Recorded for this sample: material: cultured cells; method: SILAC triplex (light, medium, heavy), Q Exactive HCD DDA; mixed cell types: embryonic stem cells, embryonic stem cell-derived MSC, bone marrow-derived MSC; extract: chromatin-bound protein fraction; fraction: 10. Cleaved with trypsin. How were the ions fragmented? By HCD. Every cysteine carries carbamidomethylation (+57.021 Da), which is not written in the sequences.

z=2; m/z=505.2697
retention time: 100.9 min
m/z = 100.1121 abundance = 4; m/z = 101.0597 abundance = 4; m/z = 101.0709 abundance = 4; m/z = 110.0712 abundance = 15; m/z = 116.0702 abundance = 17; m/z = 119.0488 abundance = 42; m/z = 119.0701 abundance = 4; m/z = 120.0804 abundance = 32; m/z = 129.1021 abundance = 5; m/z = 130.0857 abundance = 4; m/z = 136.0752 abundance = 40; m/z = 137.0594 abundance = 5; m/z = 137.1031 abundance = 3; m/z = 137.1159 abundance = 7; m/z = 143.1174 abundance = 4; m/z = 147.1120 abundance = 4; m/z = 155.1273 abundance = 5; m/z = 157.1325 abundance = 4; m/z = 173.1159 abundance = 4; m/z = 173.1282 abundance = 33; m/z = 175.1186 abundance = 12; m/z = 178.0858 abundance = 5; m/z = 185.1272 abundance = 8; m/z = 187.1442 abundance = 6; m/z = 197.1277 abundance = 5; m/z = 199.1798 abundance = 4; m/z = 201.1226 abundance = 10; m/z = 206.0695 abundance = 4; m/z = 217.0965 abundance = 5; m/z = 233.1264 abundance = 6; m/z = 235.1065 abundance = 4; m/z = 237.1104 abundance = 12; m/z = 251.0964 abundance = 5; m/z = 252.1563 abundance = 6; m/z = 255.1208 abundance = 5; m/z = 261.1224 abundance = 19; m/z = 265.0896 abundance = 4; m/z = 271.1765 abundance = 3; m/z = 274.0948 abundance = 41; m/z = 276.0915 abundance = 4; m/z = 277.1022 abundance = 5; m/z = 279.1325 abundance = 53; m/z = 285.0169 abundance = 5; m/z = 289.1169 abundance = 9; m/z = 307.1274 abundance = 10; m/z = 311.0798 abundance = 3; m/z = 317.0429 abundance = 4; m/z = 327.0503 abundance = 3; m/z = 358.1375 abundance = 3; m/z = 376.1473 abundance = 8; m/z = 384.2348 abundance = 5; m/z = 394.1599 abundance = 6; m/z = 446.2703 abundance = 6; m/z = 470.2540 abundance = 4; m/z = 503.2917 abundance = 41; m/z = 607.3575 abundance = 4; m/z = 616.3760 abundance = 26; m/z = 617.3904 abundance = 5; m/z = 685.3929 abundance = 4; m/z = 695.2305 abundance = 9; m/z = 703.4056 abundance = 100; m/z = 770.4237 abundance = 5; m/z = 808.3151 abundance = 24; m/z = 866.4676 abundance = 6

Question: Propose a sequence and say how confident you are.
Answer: [Acetyl]-TYSLGSALR (prob. 99%)

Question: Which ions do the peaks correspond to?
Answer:
mz,ion
175.1186,y1
446.2703,y4
503.2917,y5
616.3760,y6
703.4056,y7
866.4676,y8
307.1274,b2
394.1599,b3
271.1765,y2-NH3
685.3929,y7-H2O
289.1169,b2-H2O
376.1473,b3-H2O
116.0702,a1
279.1325,a2
157.1325,internal AL-CO
173.1282,internal SL-CO
185.1272,internal AL
201.1226,internal SL
136.0752,Imm-Y

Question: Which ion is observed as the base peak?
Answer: For m/z 703.4056, the assignment is y7: the last 7 residues (SLGSALR), charge 1+.

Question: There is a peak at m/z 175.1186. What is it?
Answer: m/z 175.1186 = y1; the last residue (R), charge 1+.